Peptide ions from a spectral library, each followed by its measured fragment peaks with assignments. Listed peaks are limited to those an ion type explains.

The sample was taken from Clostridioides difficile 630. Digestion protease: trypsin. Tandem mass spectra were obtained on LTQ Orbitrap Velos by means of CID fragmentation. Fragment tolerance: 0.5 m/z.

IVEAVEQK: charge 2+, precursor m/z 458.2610
-----
185.12 12 <a2>
213.10 17 <b2>
275.17 1 <y2>
342.22 4 <b3>
404.27 4 <y3>
413.26 3 <b4>
449.41 100 <precursor-18^2>
503.32 4 <y4>
512.28 4 <b5>
574.34 10 <y5>
575.40 2 <y5 iso1>
641.33 2 <b6>
703.35 75 <y6>
704.35 10 <y6 iso1>
769.42 2 <b7>
802.49 3 <y7>
-----
Reliability: 99%

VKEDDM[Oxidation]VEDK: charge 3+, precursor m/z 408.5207
-----
147.20 8 <y1>
228.16 9 <b2>
262.15 23 <y2>
319.25 18 <y5^2>
329.19 5 <a3>
357.27 3 <b3>
358.75 23 <b6-18^2>
367.76 62 <b6^2>
373.19 28 <y3-18>
374.24 9 <y3-18 iso1>
376.57 23 <y6^2>
391.20 77 <y3>
392.19 12 <y3 iso1>
472.35 17 <b4>
490.29 85 <y4>
491.28 15 <y4 iso1>
498.81 13 <y8^2>
553.91 20 <y9-18^2>
562.90 100 <y9^2>
587.27 16 <b5>
588.24 7 <b5 iso1>
637.27 6 <y5>
734.30 23 <b6>
-----
Reliability: 99%

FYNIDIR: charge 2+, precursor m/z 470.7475
-----
283.17 41 <a2>
288.24 29 <y2>
311.18 23 <b2>
403.29 15 <y3>
404.32 1 <y3 iso1>
425.23 12 <b3>
426.28 2 <b3 iso1>
462.06 19 <precursor-18^2>
516.41 18 <y4>
517.44 2 <y4 iso1>
538.28 8 <b4>
613.43 2 <y5-17>
630.44 100 <y5>
631.45 13 <y5 iso1>
636.37 2 <b5-17>
653.32 29 <b5>
654.42 5 <b5 iso1>
766.52 2 <b6>
793.54 7 <y6>
794.54 1 <y6 iso1>
-----
Reliability: 99%

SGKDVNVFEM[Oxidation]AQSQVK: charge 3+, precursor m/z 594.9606
-----
246.19 3 <y2>
374.32 7 <y3>
424.34 12 <b8^2>
443.36 10 <y4-18>
461.34 40 <y4>
462.32 11 <y4 iso1>
468.87 11 <y8^2>
487.37 6 <b5>
488.93 24 <b9^2>
542.46 29 <y9^2>
562.43 26 <b10^2>
572.38 16 <y5-17>
601.50 4 <b6>
660.49 22 <y6>
661.99 43 <b12^2>
700.46 37 <b7>
701.47 9 <b7 iso1>
705.55 13 <b13^2>
760.63 9 <b14-18^2>
769.55 23 <b14^2>
807.45 21 <y7>
808.45 7 <y7 iso1>
819.15 100 <b15^2>
847.50 14 <b8>
936.53 23 <y8>
937.53 9 <y8 iso1>
976.60 41 <b9>
977.61 16 <b9 iso1>
1083.59 4 <y9>
-----
Reliability: 99%

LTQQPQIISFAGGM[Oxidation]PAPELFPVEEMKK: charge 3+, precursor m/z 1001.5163
-----
471.38 4 <b4>
757.86 3 <y13^2>
922.68 3 <b8>
930.49 13 <y25^3>
1009.73 2 <b9>
1041.32 16 <y19^2>
1097.92 11 <y20^2>
1267.02 100 <y23^2>
1331.03 13 <y24^2>
1346.78 4 <y11>
1347.72 3 <y11 iso1>
1395.16 11 <y25^2>
-----
Reliability: 99%